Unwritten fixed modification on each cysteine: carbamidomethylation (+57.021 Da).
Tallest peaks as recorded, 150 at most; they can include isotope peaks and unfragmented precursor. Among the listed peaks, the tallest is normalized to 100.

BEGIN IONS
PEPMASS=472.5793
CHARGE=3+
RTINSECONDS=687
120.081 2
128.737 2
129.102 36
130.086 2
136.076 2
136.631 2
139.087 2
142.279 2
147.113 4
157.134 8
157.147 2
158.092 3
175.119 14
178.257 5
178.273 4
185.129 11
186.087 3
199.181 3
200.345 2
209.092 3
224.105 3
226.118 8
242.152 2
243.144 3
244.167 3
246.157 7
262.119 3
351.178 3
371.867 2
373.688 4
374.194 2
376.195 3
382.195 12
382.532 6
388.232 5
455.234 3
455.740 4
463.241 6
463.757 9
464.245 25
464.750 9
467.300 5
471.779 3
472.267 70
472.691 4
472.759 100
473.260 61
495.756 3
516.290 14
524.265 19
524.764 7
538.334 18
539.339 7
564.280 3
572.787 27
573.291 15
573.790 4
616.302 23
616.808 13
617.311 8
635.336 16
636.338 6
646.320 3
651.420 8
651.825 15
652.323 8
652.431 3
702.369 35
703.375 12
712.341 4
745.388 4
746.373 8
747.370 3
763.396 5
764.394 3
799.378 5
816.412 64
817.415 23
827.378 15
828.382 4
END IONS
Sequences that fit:
1. LASPGTSRPSSEAR - very high, 99%
Formula: C57H98N20O22
Calculated monoisotopic mass: 1414.7165 Da
Precursor error: -0.3 ppm
Backbone bonds with an ion: 8 of 13
From protein: Thioredoxin reductase 3 (Txnrd3, Q99MD6)
Position in protein: 48-61
Protein's organism: Mus musculus
Stretches of unproven order: T6-R8, P9-E12
Peak labels: {"572.79": "y11++", "616.30": "y12++", "524.27": "y10++", "573.29": "y11++ isotope", "651.83": "y13++", "175.12": "y1", "616.81": "y12++ isotope", "382.20": "y11+++", "185.13": "b2", "157.13": "a2", "617.31": "y12++ 2nd isotope", "652.32": "y13++ isotope", "246.16": "y2", "524.76": "y10++ isotope", "382.53": "y11+++ isotope", "573.79": "y11++ 2nd isotope", "158.09": "y1-NH3", "244.17": "a3", "564.28": "y11-NH3++", "495.76": "y9++", "646.32": "y6"}

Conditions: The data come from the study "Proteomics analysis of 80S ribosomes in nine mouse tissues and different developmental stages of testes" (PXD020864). The biological material was derived from Mus musculus. Proteins were subjected to digestion with trypsin. MS instrument: Orbitrap Fusion Lumos | fragmentation: HCD.